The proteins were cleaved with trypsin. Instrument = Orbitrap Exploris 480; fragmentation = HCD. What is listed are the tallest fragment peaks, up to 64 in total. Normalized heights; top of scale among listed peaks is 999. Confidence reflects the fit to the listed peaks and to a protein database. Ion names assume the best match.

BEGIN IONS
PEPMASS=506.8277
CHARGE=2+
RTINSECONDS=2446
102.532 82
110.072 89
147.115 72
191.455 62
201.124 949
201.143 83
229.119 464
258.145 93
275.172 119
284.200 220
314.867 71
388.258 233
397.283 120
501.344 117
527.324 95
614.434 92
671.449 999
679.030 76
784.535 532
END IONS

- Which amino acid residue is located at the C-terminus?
  Lysine, symbol K.

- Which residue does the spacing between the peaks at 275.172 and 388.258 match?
  gap=113.086; residue=leucine or isoleucine (L/I); residue mass=113.084

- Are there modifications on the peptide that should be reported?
  Nope.

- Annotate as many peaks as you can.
  147.115 y1 +K | 275.172 y2 +Q | 388.258 y3 +L | 501.344 y4 +I | 614.434 y5 +L | 671.449 y6 +G | 784.535 y7 +I | 229.119 b2 +DL | 258.145 y2-NH3 | 201.124 a2 | 284.200 internal LIG | 397.283 internal LIGL

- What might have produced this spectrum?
  DLIGLILQK - confident, 99%

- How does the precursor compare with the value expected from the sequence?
  That is an error of +7.9 ppm, since the calculated m/z is 506.8237.

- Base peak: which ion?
  Ion y6 is the peak at m/z 671.449: the last 6 residues (GLILQK), charge 1+.